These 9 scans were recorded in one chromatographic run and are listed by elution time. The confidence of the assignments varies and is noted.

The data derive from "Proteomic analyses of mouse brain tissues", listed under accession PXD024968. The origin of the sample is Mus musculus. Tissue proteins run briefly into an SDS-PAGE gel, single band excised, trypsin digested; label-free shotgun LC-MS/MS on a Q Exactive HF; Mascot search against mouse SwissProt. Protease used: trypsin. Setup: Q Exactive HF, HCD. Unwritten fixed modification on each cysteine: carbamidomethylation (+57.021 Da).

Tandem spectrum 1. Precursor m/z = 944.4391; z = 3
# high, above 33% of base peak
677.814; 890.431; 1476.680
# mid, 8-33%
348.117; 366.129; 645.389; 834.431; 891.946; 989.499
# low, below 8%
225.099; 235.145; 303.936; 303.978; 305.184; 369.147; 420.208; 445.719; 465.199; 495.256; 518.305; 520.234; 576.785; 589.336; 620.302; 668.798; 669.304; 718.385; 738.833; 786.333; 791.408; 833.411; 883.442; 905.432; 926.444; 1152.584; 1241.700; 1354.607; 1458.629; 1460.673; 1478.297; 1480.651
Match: DGYMPSQYNSQNWEARLMLERSR
Match confidence: unlikely
Measured neutral mass: 2830.295 Da
Annotation: {"y6": 791.408}

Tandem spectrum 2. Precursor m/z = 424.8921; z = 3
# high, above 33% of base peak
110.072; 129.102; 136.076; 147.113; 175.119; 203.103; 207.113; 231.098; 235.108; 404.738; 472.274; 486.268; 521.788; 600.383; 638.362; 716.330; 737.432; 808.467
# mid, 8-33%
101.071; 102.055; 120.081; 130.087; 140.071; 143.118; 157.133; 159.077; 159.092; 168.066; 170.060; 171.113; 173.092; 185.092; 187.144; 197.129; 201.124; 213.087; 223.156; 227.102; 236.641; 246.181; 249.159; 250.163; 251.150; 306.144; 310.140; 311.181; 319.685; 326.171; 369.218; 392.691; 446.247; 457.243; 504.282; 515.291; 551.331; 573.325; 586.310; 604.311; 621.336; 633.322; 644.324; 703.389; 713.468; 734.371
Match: TEAYAVSSFK(+14.02)R
Match confidence: probable
Bonds covered: 8 of 10
Measured neutral mass: 1271.654 Da
Annotation: {"Y immonium": 136.076, "a2": 203.103, "y5": 638.362, "int(AY-CO)": 207.113, "y7": 808.467, "b2": 231.098, "int(AY)": 235.108, "y9++": 521.788, "y6": 737.432, "y1": 175.119, "y7++": 404.738, "y8++": 486.268, "int(AYA)": 306.144, "y10++": 586.310, "y6++": 369.218, "E immonium": 102.055, "int(AV-CO)": 143.118, "F immonium": 120.081, "y4": 551.331, "y5++": 319.685, "b2-H2O": 213.087, "y5-NH3": 621.336, "int(AV)": 171.113}

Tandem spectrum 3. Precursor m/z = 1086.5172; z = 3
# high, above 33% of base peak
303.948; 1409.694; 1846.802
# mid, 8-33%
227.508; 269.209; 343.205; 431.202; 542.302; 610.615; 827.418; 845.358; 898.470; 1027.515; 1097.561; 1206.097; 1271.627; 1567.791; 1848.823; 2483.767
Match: SAGGWGEAEGGKDGTAKEGTPGGTAQAGVEAQPAR selected as M+2
Match confidence: possible
Measured neutral mass: 3256.530 Da (M+2 peak)
Annotation: {"y15": 1409.694, "b20": 1846.802, "b9": 845.358, "y11": 1097.561, "y3": 343.205, "y9": 898.470, "y26++": 1206.097, "y22++": 1027.515, "y17": 1567.791, "y5": 542.302}

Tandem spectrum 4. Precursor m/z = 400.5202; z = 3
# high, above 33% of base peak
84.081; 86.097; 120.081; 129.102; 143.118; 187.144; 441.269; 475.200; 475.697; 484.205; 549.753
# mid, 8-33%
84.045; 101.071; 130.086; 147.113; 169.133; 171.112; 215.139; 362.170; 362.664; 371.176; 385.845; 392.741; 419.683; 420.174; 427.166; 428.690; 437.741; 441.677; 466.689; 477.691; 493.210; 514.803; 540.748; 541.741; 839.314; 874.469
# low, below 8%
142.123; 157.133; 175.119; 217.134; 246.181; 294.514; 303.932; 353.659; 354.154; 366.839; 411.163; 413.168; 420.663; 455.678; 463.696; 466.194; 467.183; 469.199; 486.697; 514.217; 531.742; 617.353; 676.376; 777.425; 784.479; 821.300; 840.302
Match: TLEDQLSEVK + a calcium ion in place of two protons (+37.947 Da) (site open)
Match confidence: probable
Measured neutral mass: 1198.539 Da
Annotation: {"a2": 187.144, "y8-H2O++": 484.205, "L/I immonium": 86.097, "K-NH3 immonium": 84.081, "y9++": 549.753, "y1-H2O": 129.102, "y8++": 493.210, "y9-H2O++": 540.748, "y6-NH3++": 362.664, "y7++": 428.690, "y7-H2O++": 419.683, "y1": 147.113, "y7-NH3++": 420.174, "y1-NH3": 130.086, "E-H2O immonium": 84.045, "b2": 215.139, "Q immonium": 101.071, "y6++": 371.176, "y6-H2O++": 362.170, "y2": 246.181, "y9+++": 366.839, "int(LSE(+37.95)V)": 467.183, "y3": 413.168}

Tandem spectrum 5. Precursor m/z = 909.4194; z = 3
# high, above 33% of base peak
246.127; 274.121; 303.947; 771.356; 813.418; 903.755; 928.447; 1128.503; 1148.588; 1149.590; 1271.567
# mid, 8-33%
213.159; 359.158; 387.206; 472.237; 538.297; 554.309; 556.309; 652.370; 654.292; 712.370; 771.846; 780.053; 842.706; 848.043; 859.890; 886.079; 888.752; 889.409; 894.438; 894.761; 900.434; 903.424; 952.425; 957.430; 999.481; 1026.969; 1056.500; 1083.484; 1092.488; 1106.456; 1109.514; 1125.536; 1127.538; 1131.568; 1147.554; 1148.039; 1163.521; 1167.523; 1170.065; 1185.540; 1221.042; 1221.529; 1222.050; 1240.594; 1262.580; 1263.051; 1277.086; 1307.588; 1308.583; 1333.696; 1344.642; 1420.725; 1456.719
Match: AITDAAMMAEELKKEQDTSAHLER + a calcium ion in place of two protons (+37.947 Da) (site open)
Match confidence: probable
Measured neutral mass: 2725.236 Da
Annotation: {"int(AAM)": 274.121, "y22++": 1271.567, "y7": 813.418, "precursor-NH3+++": 903.755, "y8": 928.447, "b14++": 771.356, "y9": 1056.500, "y22+++": 848.043, "y10": 1185.540, "y18++": 1092.488, "y22-H2O++": 1262.580, "y22-NH3++": 1263.051, "precursor-H2O+++": 903.424, "b17++": 957.430, "y20++": 1163.521, "y4": 554.309, "y6": 712.370, "int(TDAA)": 359.158, "y10-H2O": 1167.523, "y17++": 1026.969, "y18-H2O++": 1083.484, "y21++": 1221.042, "b5": 472.237}

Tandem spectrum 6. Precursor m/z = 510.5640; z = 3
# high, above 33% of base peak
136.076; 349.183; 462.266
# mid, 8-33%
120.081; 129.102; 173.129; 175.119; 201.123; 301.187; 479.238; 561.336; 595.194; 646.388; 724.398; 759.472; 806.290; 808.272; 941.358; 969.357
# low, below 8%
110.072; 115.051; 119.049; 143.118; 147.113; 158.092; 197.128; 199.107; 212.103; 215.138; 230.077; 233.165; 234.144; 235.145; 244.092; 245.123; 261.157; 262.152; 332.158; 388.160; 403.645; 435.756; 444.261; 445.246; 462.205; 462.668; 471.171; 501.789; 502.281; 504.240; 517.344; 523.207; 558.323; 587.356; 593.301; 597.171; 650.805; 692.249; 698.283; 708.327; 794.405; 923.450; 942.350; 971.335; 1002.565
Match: GGDDLDPNYVLSSR, carrying a sodium ion in place of a proton (+21.982 Da) at an undetermined site
Match confidence: probable
Measured neutral mass: 1528.670 Da
Annotation: {"y4": 462.266, "Y immonium": 136.076, "y3": 349.183, "y5": 561.336, "y1": 175.119, "b8": 806.290, "a9": 941.358, "b6": 595.194, "int(LS-CO)": 173.129, "b9": 969.357, "y6": 724.398, "int(LS)": 201.123, "b2": 115.051, "y1-NH3": 158.092, "y4-H2O": 444.261, "y2": 262.152, "y2-NH3": 245.123, "y11++": 650.805, "y12++": 708.327, "b3": 230.077, "y3-NH3": 332.158, "y10++": 593.301, "b7": 692.249, "int(PN)": 212.103, "y4-NH3": 445.246}

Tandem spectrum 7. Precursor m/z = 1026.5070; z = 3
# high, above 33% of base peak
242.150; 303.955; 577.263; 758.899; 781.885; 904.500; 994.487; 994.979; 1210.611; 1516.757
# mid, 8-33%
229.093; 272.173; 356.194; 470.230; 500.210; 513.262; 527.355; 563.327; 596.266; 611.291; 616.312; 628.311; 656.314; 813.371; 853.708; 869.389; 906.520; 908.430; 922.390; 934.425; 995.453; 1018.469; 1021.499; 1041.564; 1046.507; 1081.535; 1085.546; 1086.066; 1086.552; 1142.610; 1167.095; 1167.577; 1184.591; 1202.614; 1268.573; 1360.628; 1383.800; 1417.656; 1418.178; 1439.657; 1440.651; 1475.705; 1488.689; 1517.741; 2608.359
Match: IQNNWSYGENIDEELKTHPMLRPYK selected as M+2
Match confidence: probable
Bonds covered: 11 of 24
Measured neutral mass: 3076.499 Da (M+2 peak)
Annotation: {"y7": 904.500, "b2": 242.150, "y20++": 1210.611, "b5": 656.314, "y9": 1142.610, "y23++": 1417.656, "y19++": 1167.095, "y8": 1041.564, "y18++": 1085.546, "b3": 356.194, "y11": 1383.800, "b4": 470.230, "y4": 563.327}

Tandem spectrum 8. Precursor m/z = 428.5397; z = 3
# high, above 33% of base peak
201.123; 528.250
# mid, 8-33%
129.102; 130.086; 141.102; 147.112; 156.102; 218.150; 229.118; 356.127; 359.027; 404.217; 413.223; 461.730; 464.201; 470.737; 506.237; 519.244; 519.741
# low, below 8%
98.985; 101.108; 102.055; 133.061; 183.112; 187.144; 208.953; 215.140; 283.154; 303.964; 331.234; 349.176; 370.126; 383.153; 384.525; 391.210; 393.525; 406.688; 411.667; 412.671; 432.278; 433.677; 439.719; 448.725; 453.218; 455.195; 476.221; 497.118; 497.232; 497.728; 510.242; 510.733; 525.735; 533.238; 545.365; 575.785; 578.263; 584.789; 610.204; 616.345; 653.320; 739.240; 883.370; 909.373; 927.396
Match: DIDDLELTLAK plus a calcium ion in place of two protons (+37.947 Da), site not determined
Match confidence: probable
Measured neutral mass: 1282.597 Da
Annotation: {"a2": 201.123, "y9++": 528.250, "y9-NH3++": 519.741, "y9-H2O++": 519.244, "y1-H2O": 129.102, "y8++": 470.737, "y8-H2O++": 461.730, "y1": 147.112, "y1-NH3": 130.086, "y2": 218.150, "b2": 229.118, "y4": 432.278, "b5": 610.204, "int(LT)": 215.140, "y5": 545.365, "y3": 331.234, "y10-H2O++": 575.785, "y10++": 584.789, "E immonium": 102.055, "b4": 497.118, "int(LT-CO)": 187.144, "b6": 739.240, "K immonium": 101.108}

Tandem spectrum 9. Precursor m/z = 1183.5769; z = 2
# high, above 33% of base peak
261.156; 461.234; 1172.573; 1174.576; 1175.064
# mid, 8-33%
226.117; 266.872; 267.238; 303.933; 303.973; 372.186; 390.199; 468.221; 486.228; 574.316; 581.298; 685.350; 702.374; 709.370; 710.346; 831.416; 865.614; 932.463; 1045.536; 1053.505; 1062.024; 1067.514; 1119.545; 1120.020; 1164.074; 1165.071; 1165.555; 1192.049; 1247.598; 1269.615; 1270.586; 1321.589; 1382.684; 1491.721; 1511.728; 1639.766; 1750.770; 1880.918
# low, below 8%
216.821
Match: none found
Measured neutral mass: 2365.139 Da